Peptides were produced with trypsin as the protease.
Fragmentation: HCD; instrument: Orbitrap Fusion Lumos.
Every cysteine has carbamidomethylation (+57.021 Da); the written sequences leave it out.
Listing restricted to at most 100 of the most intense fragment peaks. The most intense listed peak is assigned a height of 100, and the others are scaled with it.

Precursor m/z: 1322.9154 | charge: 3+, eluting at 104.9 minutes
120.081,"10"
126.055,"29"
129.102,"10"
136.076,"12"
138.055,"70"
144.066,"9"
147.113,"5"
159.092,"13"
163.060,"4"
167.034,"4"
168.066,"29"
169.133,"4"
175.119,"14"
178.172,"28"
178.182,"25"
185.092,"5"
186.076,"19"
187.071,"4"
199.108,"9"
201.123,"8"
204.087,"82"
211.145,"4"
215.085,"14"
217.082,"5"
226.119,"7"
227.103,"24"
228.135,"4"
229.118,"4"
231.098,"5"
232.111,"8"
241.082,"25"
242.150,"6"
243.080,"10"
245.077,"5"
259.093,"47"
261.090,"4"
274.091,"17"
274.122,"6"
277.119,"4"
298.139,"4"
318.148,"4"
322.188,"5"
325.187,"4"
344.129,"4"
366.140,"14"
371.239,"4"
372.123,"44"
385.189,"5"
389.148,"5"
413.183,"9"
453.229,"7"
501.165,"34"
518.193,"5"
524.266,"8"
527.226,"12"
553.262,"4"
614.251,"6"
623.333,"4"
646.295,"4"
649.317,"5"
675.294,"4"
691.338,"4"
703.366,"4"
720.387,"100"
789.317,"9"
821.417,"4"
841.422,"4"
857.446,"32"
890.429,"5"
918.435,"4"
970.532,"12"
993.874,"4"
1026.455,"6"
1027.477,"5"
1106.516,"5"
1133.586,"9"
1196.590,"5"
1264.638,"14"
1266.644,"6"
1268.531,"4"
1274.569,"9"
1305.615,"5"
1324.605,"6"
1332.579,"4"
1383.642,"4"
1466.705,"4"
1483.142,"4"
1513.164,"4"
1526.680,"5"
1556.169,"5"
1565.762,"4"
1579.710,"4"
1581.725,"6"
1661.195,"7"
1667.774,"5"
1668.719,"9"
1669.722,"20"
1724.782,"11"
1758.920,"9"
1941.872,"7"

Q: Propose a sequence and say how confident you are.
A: CVEELPEWNFDGSSTFQSEGSNSDMYLHPVAMFR (confident)

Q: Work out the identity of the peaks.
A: 120.081 imm(F); 136.076 imm(Y); 159.092 imm(W); 175.119 y1; 232.111 a2; 322.188 y2; 389.148 b3; 413.183 internal PEW; 453.229 y3; 518.193 b4; 524.266 y4; 527.226 internal PEWN; 623.333 y5; 703.366 y6-NH3; 720.387 y6; 789.317 internal PEWNFD; 857.446 y7; 970.532 y8; 1026.455 y18-NH3++; 1133.586 y9; 1264.638 y10; 1274.569 y23++; 1466.705 y12; 1667.774 y14; 1668.719 y29++; 1724.782 y15

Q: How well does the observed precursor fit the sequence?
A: Referenced to the computed m/z of 1322.9063, the error is +6.9 ppm.

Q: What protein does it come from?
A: Glutamine synthetase (Glul, P15105, Mus musculus), residues 53 to 86.

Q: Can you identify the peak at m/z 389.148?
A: For m/z 389.148, the assignment is b3: the first 3 residues (CVE), charge 1+.